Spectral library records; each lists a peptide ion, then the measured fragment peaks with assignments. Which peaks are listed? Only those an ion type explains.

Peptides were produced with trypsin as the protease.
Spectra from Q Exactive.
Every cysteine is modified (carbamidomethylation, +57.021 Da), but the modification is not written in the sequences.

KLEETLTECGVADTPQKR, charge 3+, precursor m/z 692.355
102.056=15 immonium E
133.043=19 immonium C(cam)
175.119=26 y1
197.129=7 int. TL-H2O
203.103=3 int. ET-CO
213.088=5 int. ET-H2O
215.140=9 int. TL
218.060=4 int. CG
226.120=10 int. PQ
231.098=8 int. ET
242.187=6 b2
243.135=3 int. LE
303.215=5 y2
317.128=7 int. CGV
399.221=5 b7-H2O²⁺
463.745=3 b8-H2O²⁺
500.276=3 b4
511.300=5 y4-NH3
528.327=45 y4
583.309=4 b5-H2O
601.318=6 b5
612.349=3 y5-NH3
629.374=85 y5
696.392=3 b6-H2O
714.405=13 b6
744.400=43 y6
797.430=13 b7-H2O
798.422=8 b7-NH3
815.438=100 b7
914.509=5 y8
926.475=3 b8-H2O
944.487=3 b8
971.526=30 y9
1131.553=13 y10
1161.532=11 b10
1260.597=4 b11
Confidence in the match: 99%

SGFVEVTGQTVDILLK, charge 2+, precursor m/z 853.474
101.071=3 immonium Q
120.081=100 immonium F
129.102=3 y1-H2O
130.087=2 y1-NH3
147.113=12 y1
159.076=3 int. TG
173.127=2 int. VT-CO
177.102=3 int. GF-CO
183.113=2 int. VT-H2O
199.181=5 int. IL-CO
201.123=10 int. VT
205.096=2 int. GF
219.149=8 int. FV-CO
227.176=4 int. IL
229.118=16 int. VE
247.144=3 int. FV
260.197=11 y2
292.129=41 b3
304.163=3 int. GFV
328.188=4 int. VEV
363.205=3 a4
373.282=4 y3
391.199=4 b4
486.363=9 y4
520.239=11 b5
986.588=13 y9
1087.640=20 y10
Confidence in the match: 99%